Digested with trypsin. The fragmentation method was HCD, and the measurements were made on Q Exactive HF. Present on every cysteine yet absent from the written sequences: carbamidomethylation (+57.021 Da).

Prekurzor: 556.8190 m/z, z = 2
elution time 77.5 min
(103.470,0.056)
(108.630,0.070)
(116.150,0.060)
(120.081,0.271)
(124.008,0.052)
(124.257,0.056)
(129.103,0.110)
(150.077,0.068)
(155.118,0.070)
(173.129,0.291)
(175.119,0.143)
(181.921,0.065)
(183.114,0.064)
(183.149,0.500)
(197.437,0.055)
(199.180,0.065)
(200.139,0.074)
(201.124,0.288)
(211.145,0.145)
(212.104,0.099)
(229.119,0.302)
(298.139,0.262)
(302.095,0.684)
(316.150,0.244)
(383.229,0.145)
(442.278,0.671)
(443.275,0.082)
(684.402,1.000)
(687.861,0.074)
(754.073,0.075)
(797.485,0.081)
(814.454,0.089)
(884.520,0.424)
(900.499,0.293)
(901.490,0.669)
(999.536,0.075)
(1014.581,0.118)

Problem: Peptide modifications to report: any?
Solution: No, nothing to report.

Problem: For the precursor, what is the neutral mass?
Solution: Multiplying (m/z − 1.00728) by 2 gives a neutral mass of 1111.623 Da.

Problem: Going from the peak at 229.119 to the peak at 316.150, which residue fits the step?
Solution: The gap equals 87.031 and corresponds to serine (S), which has a residue mass of 87.032.

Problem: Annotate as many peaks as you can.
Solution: 175.119 = y1, 183.149 = int. LP-28, 201.124 = a2, 211.145 = int. LP, 229.119 = b2, 298.139 = b3-18, 316.150 = b3, 442.278 = y4, 684.402 = y6, 797.485 = y7, 884.520 = y8, 999.536 = y9

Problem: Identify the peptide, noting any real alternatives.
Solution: LDSIELPVAR [near certain, 99%]

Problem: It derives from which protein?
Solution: DHH family phosphoesterase (BSQ49_03665, A0A3Q8C922, Liquorilactobacillus hordei), residues 189 to 198.

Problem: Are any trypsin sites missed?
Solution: Zero.

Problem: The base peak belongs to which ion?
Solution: Identity of m/z 684.402: y6 - the last 6 residues (ELPVAR), charge 1+.